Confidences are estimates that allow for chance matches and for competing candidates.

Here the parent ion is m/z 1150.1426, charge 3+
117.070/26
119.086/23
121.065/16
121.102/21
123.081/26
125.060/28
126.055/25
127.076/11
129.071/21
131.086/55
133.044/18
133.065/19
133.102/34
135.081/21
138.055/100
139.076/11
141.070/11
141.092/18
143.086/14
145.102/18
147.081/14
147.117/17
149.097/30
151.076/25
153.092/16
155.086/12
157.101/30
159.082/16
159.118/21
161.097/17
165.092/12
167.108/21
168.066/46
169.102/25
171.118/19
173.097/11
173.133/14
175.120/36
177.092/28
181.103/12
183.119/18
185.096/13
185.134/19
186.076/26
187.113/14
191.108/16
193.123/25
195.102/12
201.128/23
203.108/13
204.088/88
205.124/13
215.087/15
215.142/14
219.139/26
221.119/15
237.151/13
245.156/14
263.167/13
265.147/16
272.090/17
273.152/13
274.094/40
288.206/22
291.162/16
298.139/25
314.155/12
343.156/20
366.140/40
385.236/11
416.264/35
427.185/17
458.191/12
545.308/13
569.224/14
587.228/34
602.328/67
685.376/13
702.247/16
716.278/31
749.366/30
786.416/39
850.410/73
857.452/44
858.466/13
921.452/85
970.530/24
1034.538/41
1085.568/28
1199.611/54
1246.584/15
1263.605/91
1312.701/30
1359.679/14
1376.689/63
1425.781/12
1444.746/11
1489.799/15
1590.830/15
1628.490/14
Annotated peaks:
175.120  y1 +R
288.206  y2 +L
416.264  y3 +Q
545.308  y4 +E
602.328  y5 +G
749.366  y6 +M(ox)
850.410  y7 +T
921.452  y8 +A
1034.538  y9 +L
1263.605  y11 +ND
1376.689  y12 +L
1590.830  y14 +TL
458.191  b5
587.228  b6 +E
716.278  b7 +E
1628.490  b14
786.416  y7-CH4SO
857.452  y8-CH4SO
1085.568  y10-CH4SO
1199.611  y11-CH4SO
1246.584  y11-NH3
1312.701  y12-CH4SO
1359.679  y12-NH3
1425.781  y13-CH4SO
272.090  b3-H2O
569.224  b6-H2O
298.139  internal-PAE
427.185  internal-PAEE
702.247  internal-PAEEC(cam)D
133.044  immonium C(cam)
Top candidate: DSSPAEEC(cam)DDC(cam)DSC(cam)VMTLLNDLATM(ox)GEQLR
Confidence in the match: confident
Elemental formula: C134H218N38O58S5; Calculated mass: 3447.3881 Da; Explained intensity: 40%; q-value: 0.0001; Precursor neutral mass: 3447.406 Da; Stretches of unproven order: D1-A5, C8-C14, V15-M16, T17-L18, N20-D21

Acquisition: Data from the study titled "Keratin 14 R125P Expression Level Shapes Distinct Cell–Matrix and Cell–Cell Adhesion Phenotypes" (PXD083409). The sample was obtained from Homo sapiens. The study asks how the expression level of the dominant keratin 14 R125P mutation, which causes epidermolysis bullosa simplex, reshapes the adhesome and matrisome. Integrin adhesion complexes were isolated from isogenic human keratinocyte lines expressing defined ratios of wild-type and mutant K14 and quantified by label-free spectral-count proteomics. Experimental condition: material: integrin adhesion complexes from keratinocytes; time: 72 h culture; extract: DTBP-crosslinked integrin adhesion complex isolation, in-gel trypsin digestion. Enzyme used for proteolysis: trypsin. Data acquired on Q Exactive HF.